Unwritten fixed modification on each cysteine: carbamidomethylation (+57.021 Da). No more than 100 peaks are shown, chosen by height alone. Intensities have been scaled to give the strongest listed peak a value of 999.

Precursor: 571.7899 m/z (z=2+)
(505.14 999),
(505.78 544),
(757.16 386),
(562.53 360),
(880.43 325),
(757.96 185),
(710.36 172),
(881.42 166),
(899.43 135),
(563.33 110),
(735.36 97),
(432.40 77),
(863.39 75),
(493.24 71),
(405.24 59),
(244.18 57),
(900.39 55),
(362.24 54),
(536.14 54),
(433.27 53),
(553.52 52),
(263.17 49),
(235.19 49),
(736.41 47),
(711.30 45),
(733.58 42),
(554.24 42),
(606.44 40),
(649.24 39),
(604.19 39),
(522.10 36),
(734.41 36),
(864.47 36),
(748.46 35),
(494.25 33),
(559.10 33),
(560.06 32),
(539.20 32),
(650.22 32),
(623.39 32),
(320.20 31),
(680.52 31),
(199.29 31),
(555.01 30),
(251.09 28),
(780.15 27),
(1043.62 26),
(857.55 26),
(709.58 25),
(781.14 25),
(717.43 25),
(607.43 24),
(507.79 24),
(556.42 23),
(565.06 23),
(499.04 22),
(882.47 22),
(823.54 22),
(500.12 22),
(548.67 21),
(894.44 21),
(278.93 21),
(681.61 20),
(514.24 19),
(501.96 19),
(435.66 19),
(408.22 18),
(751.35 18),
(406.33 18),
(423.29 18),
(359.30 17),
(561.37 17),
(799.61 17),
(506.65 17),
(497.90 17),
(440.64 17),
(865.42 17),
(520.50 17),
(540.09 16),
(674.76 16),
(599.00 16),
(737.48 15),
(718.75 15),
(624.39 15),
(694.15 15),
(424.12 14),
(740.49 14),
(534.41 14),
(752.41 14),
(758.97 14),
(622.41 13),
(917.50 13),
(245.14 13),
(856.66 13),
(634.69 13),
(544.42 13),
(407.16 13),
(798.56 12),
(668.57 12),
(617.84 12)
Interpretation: VYGISYTDPK - 99%
Mods: none
Molecular formula: C53H79N11O17
Mass error: -0.3 ppm
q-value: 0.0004
Source protein: threonine--tRNA ligase (KP509_13G009700, A0A8T2TF66)
Organism: Ceratopteris richardii
Precursor neutral mass: 1141.565 Da
Fragment assignments: 235.19 (a2); 244.18 (y2); 263.17 (b2); 320.20 (b3); 405.24 (a4); 433.27 (b4); 562.53 (p-H2O²⁺); 623.39 (y5); 624.39 (y5 M+1); 710.36 (y6); 711.30 (y6 M+1); 823.54 (y7); 863.39 (y8-NH3); 864.47 (y8-NH3 M+1); 880.43 (y8); 899.43 (b8); 900.39 (b8 M+1); 1043.62 (y9)

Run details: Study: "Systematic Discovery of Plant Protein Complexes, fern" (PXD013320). The sample originates from Ceratopteris richardii. Experimental condition: run type: fraction series; material: frond extract; extract: native extract, size exclusion chromatography. The proteins underwent trypsin digestion. The data come from Orbitrap Fusion. Fragment tolerance: 0.5 m/z.